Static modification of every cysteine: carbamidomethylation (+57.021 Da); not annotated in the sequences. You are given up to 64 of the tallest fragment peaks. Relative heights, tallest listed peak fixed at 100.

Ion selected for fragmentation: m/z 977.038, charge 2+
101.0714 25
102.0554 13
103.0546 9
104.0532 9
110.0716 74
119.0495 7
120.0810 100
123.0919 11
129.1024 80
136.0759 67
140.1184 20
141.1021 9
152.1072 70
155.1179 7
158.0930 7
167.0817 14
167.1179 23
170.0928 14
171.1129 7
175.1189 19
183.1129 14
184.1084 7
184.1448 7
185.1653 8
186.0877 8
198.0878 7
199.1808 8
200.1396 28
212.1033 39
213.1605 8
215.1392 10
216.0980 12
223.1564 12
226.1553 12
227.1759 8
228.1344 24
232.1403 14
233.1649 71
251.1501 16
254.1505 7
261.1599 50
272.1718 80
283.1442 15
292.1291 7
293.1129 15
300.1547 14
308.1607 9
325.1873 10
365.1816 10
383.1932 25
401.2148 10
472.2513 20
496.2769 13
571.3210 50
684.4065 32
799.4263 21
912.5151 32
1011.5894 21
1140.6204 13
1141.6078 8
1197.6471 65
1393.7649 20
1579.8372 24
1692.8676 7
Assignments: {"175.1189": "y(1)", "272.1718": "y(2)", "401.2148": "y(3)", "472.2513": "y(4)", "571.3210": "y(5)", "684.4065": "y(6)", "799.4263": "y(7)", "912.5151": "y(8)", "1011.5894": "y(9)", "1140.6204": "y(10)", "1197.6471": "y(11)", "1393.7649": "y(12)", "1579.8372": "y(14)", "261.1599": "b(2)", "158.0930": "y(1)-NH3", "233.1649": "a(2)", "171.1129": "int. LG", "185.1653": "int. VL-CO", "199.1808": "int. IL-CO", "213.1605": "int. VL", "226.1553": "int. K[Crotonyl]G-CO", "227.1759": "int. IL", "254.1505": "int. K[Crotonyl]G", "300.1547": "int. LGE", "365.1816": "int. GEK[Crotonyl]-H2O", "383.1932": "int. GEK[Crotonyl]", "496.2769": "int. LGEK[Crotonyl]", "102.0554": "immonium E", "120.0810": "immonium F"}
Best candidate: FILGEK[Crotonyl]GEVLDIVAEPR
Certainty: 99%
PTMs: crotonylation on K6 | Formula: C90H145N21O27 | Theoretical neutral mass: 1952.0619 Da | Intensity explained: 52% | Bond coverage: 14 of 16 | Protein's organism: Escherichia coli | Neutral mass: 1952.061 Da | Order taken from the database: F1-I2, G4-E5

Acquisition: Origin (species): Escherichia coli. Recorded for this sample: material: whole-cell protein; genotype: wild type; extract: crotonyl-lysine peptide enrichment. The enzyme used for digestion was trypsin. Instrument = Q Exactive; fragmentation = HCD.